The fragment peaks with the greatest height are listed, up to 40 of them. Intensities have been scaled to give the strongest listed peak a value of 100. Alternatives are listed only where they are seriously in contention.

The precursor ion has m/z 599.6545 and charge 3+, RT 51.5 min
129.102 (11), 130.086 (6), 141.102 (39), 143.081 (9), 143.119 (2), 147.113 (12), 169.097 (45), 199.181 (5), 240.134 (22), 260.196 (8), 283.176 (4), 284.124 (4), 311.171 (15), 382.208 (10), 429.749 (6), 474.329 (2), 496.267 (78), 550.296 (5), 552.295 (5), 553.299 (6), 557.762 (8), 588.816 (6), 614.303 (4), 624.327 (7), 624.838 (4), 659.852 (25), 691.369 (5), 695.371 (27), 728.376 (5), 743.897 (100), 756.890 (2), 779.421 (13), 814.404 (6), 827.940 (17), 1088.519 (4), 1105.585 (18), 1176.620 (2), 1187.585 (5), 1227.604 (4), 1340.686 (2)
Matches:
1) AAPAPAAAAPAGPSAETILK with a sodium ion in place of a proton (+21.982 Da); the site is not settled 90%
Taxon: Paracoccus denitrificans
Observed mass: 1795.942 Da
Peak identities: 129.10 is y1-H2O | 130.09 is y1-NH3 | 141.10 is int AP-CO | 143.08 is b2 | 147.11 is y1 | 169.10 is int AP | 240.13 is b3 | 260.20 is y2 | 283.18 is a4 | 311.17 is b4 | 382.21 is int PAAAA | 474.33 is y4 | 550.30 is b7 | 552.30 is y18 3+ | 553.30 is y11 2+ | 588.82 is y12 2+ | 624.33 is y13 2+ | 659.85 is y14 2+ | 695.37 is y15 2+ | 743.90 is y16 2+ | 779.42 is y17 2+ | 827.94 is y18 2+ | 1105.59 is y11 | 1176.62 is y12

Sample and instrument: Organism of origin: Paracoccus denitrificans SD1. The sample was digested using trypsin. The peptide ions were fragmented by HCD; the mass spectrometer was Orbitrap Exploris 480.